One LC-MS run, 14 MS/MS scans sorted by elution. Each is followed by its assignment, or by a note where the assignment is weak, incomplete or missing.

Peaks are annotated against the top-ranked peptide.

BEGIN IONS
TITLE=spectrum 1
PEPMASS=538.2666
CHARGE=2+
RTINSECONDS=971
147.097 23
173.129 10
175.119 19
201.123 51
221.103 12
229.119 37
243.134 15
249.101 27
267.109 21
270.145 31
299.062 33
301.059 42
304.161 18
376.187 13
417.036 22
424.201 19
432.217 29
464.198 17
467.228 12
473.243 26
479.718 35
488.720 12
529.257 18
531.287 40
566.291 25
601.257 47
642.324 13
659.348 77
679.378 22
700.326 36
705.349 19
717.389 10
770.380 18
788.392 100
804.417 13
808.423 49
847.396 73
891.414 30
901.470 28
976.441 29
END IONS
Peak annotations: y1 175.12, b2-H2O 249.10, b2 267.11, y2 304.16, y3 467.23, y7(2+) 473.24, y4 566.29, y5 679.38, y6 808.42
Assignment: EHEIVYER picked at isotope +1
Confidence: confident, 99%
Formula: C47H71N13O16
Order not fixed by the main ion series: none

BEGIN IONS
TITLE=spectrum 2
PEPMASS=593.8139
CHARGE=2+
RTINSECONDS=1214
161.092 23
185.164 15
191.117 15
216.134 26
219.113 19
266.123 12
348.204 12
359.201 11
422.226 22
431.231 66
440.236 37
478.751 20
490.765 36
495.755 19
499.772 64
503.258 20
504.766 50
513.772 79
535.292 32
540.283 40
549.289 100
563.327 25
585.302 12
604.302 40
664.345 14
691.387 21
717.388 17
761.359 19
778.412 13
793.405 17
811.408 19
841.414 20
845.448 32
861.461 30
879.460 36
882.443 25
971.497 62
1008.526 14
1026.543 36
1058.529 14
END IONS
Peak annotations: y2 161.09, FA-CO internal 191.12, b2 216.13, FA internal 219.11, HQ internal 266.12, PLH internal 348.20, b8-H2O(2+) 431.23, b8(2+) 440.24, b9-H2O(2+) 504.77, b9(2+) 513.77, b10-H2O(2+) 540.28, b10(2+) 549.29, b5 563.33, precursor-NH3(2+) 585.30, PLHQST internal 664.35, b6 691.39, y7 761.36, b7 778.41, b8-H2O 861.46, b8 879.46, y9 971.50, b9-H2O 1008.53, b9 1026.54, y10 1058.53
Assignment: KSPLHQSTFAA
Confidence: confident, 99%
Formula: C53H83N15O16
Precursor mass error: -0.8 ppm
Order not fixed by the main ion series: P3-L4

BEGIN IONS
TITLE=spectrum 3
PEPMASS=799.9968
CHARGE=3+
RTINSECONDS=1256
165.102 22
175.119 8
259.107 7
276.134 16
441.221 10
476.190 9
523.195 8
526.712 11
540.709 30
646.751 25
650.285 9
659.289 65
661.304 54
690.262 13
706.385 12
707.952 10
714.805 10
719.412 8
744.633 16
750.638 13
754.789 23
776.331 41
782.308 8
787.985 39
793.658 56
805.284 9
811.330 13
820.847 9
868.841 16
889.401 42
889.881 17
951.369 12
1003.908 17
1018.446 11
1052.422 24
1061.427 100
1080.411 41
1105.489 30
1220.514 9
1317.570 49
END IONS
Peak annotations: y1 175.12, b2-NH3 259.11, b2 276.13, y3 441.22, b8(2+) 476.19, b9(2+) 540.71, b11(2+) 646.75, y11-H2O(2+) 650.29, y11(2+) 659.29, y5 661.30, b12(2+) 690.26, y18(3+) 707.95, y12-H2O(2+) 714.81, y19(3+) 750.64, b13(2+) 754.79, y6 776.33, precursor-H2O(3+) 793.66, b14(2+) 811.33, y14(2+) 820.85, b15(2+) 868.84, b8 951.37, y17(2+) 1003.91, y18-H2O(2+) 1052.42, y18(2+) 1061.43, b9 1080.41, y9 1105.49, y10 1220.51, y11 1317.57
Assignment: FQDNDHGHEPDSELDGYHER picked at isotope +1
Confidence: confident, 99%
Formula: C100H137N31O39
Order not fixed by the main ion series: N4-H6, G7-H8, G16-Y17, H18-E19

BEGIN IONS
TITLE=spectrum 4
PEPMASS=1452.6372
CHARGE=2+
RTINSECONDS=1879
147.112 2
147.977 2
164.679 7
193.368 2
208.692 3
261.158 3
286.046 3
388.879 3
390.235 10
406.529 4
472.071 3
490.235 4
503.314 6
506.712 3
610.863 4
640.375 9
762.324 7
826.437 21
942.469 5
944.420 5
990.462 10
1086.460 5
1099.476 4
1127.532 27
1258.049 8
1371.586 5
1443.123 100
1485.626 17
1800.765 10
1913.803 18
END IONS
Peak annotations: y1 147.11, b2 261.16, y4 390.24, y5 503.31, y6 640.38, b6 762.32, y8 826.44, b9-NH3 1086.46, y11 1127.53, y13 1371.59, precursor-NH3(2+) 1443.12, y14 1485.63, y18 1913.80
Assignment: IFEEQDNLNQGENEDGEDGEHLSGVK picked at isotope +2
Confidence: fairly confident, 90%
Formula: C119H180N34O51
Order not fixed by the main ion series: I1-F2, E3-D6, N7-L8, N9-E12, E14-D15, G16-D18, G19-E20, S23-V25

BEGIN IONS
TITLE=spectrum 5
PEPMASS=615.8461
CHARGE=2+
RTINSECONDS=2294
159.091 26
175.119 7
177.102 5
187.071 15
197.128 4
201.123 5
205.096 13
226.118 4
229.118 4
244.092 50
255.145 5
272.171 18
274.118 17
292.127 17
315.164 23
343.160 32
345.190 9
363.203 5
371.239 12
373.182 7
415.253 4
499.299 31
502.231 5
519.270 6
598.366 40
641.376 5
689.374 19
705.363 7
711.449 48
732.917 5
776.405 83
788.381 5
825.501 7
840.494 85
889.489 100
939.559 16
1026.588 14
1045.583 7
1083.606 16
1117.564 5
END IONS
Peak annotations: y1 175.12, a2 177.10, VP internal 197.13, VE-CO internal 201.12, b2 205.10, VE internal 229.12, y2-NH3 255.15, y2 272.17, b3-H2O 274.12, b3 292.13, y3 371.24, b4-H2O 373.18, y4 499.30, b5-H2O 502.23, y5 598.37, y6 711.45, y7 840.49, y8 939.56, y9 1026.59, y10 1083.61
Assignment: FGSVELVQVPR
Confidence: confident, 99%
Formula: C56H91N15O16
Precursor mass error: +0.7 ppm
Order not fixed by the main ion series: none

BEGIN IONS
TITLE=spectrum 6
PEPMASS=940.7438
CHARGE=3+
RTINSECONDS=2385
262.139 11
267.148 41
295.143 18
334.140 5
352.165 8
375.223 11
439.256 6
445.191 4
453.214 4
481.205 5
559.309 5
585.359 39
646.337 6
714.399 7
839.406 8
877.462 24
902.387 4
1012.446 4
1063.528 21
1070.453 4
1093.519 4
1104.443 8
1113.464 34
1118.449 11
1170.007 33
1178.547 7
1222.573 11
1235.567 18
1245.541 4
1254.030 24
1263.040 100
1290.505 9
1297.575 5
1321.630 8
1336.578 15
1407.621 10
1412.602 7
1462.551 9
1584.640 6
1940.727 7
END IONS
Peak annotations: y2 262.14, a2 267.15, b2 295.14, FGE internal 334.14, b3 352.17, y3 375.22, PILD internal 439.26, ELSD internal 445.19, a4 453.21, b4 481.21, y5 585.36, y6 714.40, y7 877.46, y18(2+) 1012.45, y9 1063.53, y20(2+) 1113.46, y21(2+) 1170.01, y10 1178.55, y11 1235.57, y23-H2O(2+) 1254.03, y23(2+) 1263.04, b11 1297.58, y24(2+) 1336.58, y13 1407.62, b12 1412.60, b14 1584.64
Assignment: FFGELSDREDTDGDGDGEYEPILDK picked at isotope +1
Confidence: confident, 99%
Formula: C121H175N29O49
Order not fixed by the main ion series: S6-D7, R8-T11, G13-D14, G17-E18, P21-I22, D24-K25

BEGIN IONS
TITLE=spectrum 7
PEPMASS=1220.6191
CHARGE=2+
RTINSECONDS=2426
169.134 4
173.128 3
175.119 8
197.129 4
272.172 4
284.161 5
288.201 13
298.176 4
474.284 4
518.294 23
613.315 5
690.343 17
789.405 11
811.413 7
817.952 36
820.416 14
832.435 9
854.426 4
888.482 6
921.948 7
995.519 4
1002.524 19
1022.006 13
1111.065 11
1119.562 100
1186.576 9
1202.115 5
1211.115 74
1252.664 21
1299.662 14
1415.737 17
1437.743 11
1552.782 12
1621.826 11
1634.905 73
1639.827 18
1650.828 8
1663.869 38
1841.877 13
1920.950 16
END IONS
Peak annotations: PV-CO internal 169.13, a2 173.13, y1 175.12, PV internal 197.13, PVS internal 284.16, y2 288.20, b3 298.18, y4 518.29, y6 690.34, y7 789.41, y14-H2O(2+) 811.41, y14(2+) 820.42, y8 888.48, y9 1002.52, y20(2+) 1119.56, b11 1186.58, precursor-NH3(2+) 1211.12, y11 1252.66, b12 1299.66, y12 1415.74, y13 1552.78, y14-H2O 1621.83, y14 1639.83, y16 1841.88, b18 1920.95
Assignment: SLPVSLSDSHYLHNVVGDTEIR picked at isotope +2
Confidence: confident, 99%
Formula: C106H168N30O36
Order not fixed by the main ion series: S1-L2, V4-L6, S7-D8, G17-D18, T19-E20

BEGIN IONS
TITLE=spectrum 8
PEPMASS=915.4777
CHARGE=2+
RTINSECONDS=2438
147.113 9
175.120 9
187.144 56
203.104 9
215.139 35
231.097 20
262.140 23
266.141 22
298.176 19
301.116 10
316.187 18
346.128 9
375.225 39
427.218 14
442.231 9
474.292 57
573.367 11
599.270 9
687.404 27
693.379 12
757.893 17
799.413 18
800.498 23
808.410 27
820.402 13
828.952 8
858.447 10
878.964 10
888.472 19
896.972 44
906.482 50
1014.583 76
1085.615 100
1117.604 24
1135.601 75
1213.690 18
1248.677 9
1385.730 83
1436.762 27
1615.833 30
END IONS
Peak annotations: y1 147.11, a2 187.14, TE-CO internal 203.10, b2 215.14, TE internal 231.10, y2 262.14, b3-H2O 298.18, N(+0.98)GQ internal 301.12, b3 316.19, TEN(+0.98) internal 346.13, y3 375.23, b4-H2O 427.22, VDLN internal 442.23, y4 474.29, y5 573.37, b6-H2O 599.27, y6 687.40, y13(2+) 693.38, y14(2+) 757.89, y15-H2O(2+) 799.41, y7 800.50, y15(2+) 808.41, precursor-H2O(2+) 906.48, y9 1014.58, y10 1085.62, y11 1213.69, y13 1385.73, y15 1615.83
Assignment: TLTEN(+0.98)GQAVDLNVVLDK
Confidence: confident, 98%
Formula: C78H132N20O30
Precursor mass error: -0.5 ppm
Order not fixed by the main ion series: T1-L2, N5-G6, V9-D10

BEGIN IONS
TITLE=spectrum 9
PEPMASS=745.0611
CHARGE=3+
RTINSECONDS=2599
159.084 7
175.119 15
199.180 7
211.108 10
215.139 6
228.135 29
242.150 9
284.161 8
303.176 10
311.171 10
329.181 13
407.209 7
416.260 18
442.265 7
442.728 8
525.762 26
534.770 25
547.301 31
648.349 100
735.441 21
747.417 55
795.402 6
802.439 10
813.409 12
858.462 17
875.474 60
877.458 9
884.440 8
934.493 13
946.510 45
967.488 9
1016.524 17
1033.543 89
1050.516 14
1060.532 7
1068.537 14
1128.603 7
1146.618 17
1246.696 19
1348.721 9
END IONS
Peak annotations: y1 175.12, b2-NH3 211.11, TL internal 215.14, b2 228.14, LQ internal 242.15, y2 303.18, b3-H2O 311.17, b3 329.18, y3 416.26, b4 442.27, y4 547.30, y5 648.35, y6 747.42, b7-H2O 795.40, b7 813.41, y7 875.47, b8 884.44, y8 946.51, b9-H2O 967.49, y9-NH3 1016.52, y9 1033.54, b10-H2O 1068.54, y10 1146.62, y12 1348.72
Assignment: VQTLQNEATTLSAQVTMLQR picked at isotope +1
Confidence: confident, 99%
Formula: C93H162N28O33S
Order not fixed by the main ion series: V1-Q2, Q5-E7

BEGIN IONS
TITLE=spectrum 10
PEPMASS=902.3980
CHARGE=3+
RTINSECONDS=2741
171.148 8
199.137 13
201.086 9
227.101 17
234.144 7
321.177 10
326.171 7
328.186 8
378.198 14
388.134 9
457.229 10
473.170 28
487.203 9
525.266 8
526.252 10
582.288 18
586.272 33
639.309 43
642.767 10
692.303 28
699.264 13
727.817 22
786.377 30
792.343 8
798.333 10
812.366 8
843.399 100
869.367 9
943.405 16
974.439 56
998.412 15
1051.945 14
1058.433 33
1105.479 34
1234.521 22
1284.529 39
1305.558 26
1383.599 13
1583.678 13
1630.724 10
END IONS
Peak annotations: a2 171.15, AE internal 201.09, EP internal 227.10, y2 234.14, y3 321.18, PEV internal 326.17, b3 328.19, y4 378.20, EEE internal 388.13, b4 457.23, PEMD internal 473.17, VEEE internal 487.20, y5 525.27, PEVAE internal 526.25, y6 582.29, b5 586.27, y7 639.31, PEMDPE internal 699.26, y8 786.38, b7 812.37, y9 843.40, b8 943.41, y10 974.44, b9 1058.43, b11 1284.53, b12 1383.60, b14 1583.68
Assignment: VVEEEPEMDPEVAEM(+15.99)MGFGGFGSSK picked at isotope +1
Confidence: leaning, 65%
Also possible: VVEEEPEM(+15.99)DPEVAEMMGFGGFGSSK picked at isotope +1 - doubtful, 20%; none of these - doubtful, 15%

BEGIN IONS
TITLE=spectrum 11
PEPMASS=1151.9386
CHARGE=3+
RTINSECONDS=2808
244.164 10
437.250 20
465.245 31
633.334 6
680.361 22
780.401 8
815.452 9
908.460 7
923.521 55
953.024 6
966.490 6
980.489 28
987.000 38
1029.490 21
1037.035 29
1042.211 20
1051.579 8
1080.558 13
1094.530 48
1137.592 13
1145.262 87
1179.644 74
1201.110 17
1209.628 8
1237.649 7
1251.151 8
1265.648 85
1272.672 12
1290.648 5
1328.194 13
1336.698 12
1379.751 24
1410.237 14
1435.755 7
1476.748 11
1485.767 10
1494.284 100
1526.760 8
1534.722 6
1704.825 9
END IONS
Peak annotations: y2 244.16, a4 437.25, b4 465.25, b6 633.33, PPVEEK internal 680.36, b7 780.40, y14(2+) 815.45, b8 908.46, y8 923.52, y16(2+) 953.02, b18(2+) 980.49, b19(2+) 1037.04, y28(3+) 1042.21, y9 1051.58, y29(3+) 1080.56, b10 1094.53, precursor-H2O(3+) 1145.26, y10 1179.64, b22(2+) 1201.11, y23(2+) 1272.67, b12 1290.65, y24-NH3(2+) 1328.19, y24(2+) 1336.70, y12 1379.75, y25(2+) 1410.24, y27-NH3(2+) 1485.77, y27(2+) 1494.28
Assignment: VLDHPAFQADPVGSIFQHLLSQQPPVEEKPK picked at isotope +2
Confidence: fairly confident, 90%
Formula: C158H243N41O46
Order not fixed by the main ion series: V1-L2, P5-A6, A9-D10, P11-V12, G13-I15, F16-Q17, L20-S21, P24-K29, P30-K31

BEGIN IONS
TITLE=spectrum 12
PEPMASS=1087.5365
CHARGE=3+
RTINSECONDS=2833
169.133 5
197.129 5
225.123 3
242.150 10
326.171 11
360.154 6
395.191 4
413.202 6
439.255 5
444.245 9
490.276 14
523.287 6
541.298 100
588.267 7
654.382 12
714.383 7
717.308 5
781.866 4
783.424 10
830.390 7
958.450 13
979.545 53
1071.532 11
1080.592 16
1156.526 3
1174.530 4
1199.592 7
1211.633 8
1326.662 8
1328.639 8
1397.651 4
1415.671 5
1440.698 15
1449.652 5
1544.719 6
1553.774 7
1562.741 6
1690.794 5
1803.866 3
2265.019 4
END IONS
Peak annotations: PV-CO internal 169.13, PV internal 197.13, b2-NH3 225.12, b2 242.15, PVE internal 326.17, PFD internal 360.15, PPAE internal 395.19, PVEL internal 439.26, y4 444.25, y9(2+) 490.28, y5-H2O 523.29, y5 541.30, PFDID internal 588.27, y6 654.38, b6 714.38, PFDIDE internal 717.31, y7 783.42, b8 958.45, y9 979.55, b9 1071.53, y10 1080.59, b10 1199.59, b11 1328.64, b12-H2O 1397.65, b12 1415.67, b13-H2O 1544.72, b13 1562.74, b14 1690.79, b15 1803.87
Assignment: IQPFDIDELQESFQLNDM(+15.99)TPVELPPAEK picked at isotope +1
Confidence: fairly confident, 85%
Also possible: none of these - doubtful, 15%
Formula: C145H223N33O50S
Order not fixed by the main ion series: I1-Q2, P3-I6, D7-E8, N16-M18, P20-V21, P25-K28

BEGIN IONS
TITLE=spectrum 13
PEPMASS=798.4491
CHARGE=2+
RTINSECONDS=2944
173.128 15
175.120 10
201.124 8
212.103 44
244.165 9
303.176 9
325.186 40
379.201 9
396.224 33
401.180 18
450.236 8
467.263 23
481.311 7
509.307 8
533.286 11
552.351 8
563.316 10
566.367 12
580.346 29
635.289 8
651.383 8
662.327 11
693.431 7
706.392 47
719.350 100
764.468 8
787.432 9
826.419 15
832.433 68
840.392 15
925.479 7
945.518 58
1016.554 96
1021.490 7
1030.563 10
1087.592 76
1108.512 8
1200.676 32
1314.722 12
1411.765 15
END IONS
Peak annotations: y1 175.12, PN internal 212.10, y3 303.18, PNL internal 325.19, b4-NH3 379.20, b4 396.22, PNLAA internal 467.26, a5 481.31, b5 509.31, y5 533.29, a6 552.35, b6-NH3 563.32, b6 580.35, b7 651.38, y6 662.33, y14(2+) 706.39, y7 719.35, b8 764.47, y8 832.43, y9 945.52, y10 1016.55, y11 1087.59, y12 1200.68, y13 1314.72, y14 1411.77
Assignment: IAPNLAALIGEMVGAR
Confidence: confident, 99%
Formula: C70H122N20O20S
Precursor mass error: -1.8 ppm
Order not fixed by the main ion series: I1-A2, M12-V13, G14-A15

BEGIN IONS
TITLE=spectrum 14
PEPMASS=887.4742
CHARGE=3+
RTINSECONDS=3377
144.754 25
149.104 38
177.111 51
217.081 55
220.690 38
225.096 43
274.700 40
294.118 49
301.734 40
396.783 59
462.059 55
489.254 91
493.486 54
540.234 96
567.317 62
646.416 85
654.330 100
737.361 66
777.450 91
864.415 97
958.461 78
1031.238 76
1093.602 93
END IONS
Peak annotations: b2 225.10, b3-H2O 294.12, b9(2+) 489.25, b5 540.23, y6 646.42, y7 777.45, b8 864.42
Assignment: SHSVEPVQIIDTFLDTVMSVVLTK picked at isotope +2
Confidence: fairly confident, 90%
Formula: C119H196N28O38S
Order not fixed by the main ion series: S1-H2, S3-E5, P6-Q8, I10-V17, S19-K24

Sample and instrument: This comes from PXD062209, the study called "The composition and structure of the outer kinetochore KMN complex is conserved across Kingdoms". Sample from Arabidopsis thaliana. Sample conditions: material: cell suspension culture; extract: GSrhino affinity purification, on-bead digest. Digestion protease: trypsin. What were the spectra measured on? Q Exactive.